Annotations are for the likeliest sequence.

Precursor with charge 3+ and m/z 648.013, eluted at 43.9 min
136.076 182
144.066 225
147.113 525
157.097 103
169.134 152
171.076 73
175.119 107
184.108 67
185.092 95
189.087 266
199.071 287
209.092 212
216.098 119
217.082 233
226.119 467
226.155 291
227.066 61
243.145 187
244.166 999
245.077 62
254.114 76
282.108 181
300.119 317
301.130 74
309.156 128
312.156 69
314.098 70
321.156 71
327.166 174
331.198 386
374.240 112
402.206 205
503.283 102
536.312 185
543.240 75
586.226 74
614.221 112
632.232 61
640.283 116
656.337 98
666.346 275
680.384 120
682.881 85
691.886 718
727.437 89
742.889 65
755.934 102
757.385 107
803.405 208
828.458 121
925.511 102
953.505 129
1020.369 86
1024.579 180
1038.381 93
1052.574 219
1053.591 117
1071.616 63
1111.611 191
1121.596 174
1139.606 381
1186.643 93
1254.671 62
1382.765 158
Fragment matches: 147.11 -> y1+, 157.10 -> y3-H2O++, 185.09 -> int(SP), 189.09 -> a2+, 199.07 -> b2-H2O+, 216.10 -> int(TN), 217.08 -> b2+, 226.16 -> y2-H2O+, 243.15 -> int(NK), 244.17 -> y2+, 300.12 -> b3-H2O+, 312.16 -> int(PVD), 331.20 -> y3+, 536.31 -> y10++, 543.24 -> b5-NH3+, 656.34 -> int(PVDTSR), 682.88 -> y13-H2O++, 691.89 -> y13++, 727.44 -> y7+, 755.93 -> y14++, 1071.62 -> y10+, 1186.64 -> y11+, 1382.77 -> y13+
ID: DTTNKPVDTSRPTVVSPK
Confidence in the match: 99%
PTMs: none | Chemical formula: C82H140N24O30 | Intensity explained: 49% | Bond coverage: 9 of 17 | Observed mass: 1941.017 Da | Order taken from the database: D1-T2, T3-N4, P6-V7, T9-R11, P12-V15

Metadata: Biological source: Staphylococcus aureus. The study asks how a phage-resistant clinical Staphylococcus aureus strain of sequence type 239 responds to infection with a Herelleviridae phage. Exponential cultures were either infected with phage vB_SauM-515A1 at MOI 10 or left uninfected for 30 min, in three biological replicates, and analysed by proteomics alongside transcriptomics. The sample: strain: SA191REV (sequence type 239); material: cells; medium: LB. Digestion protease: trypsin. Acquired on Q Exactive HF.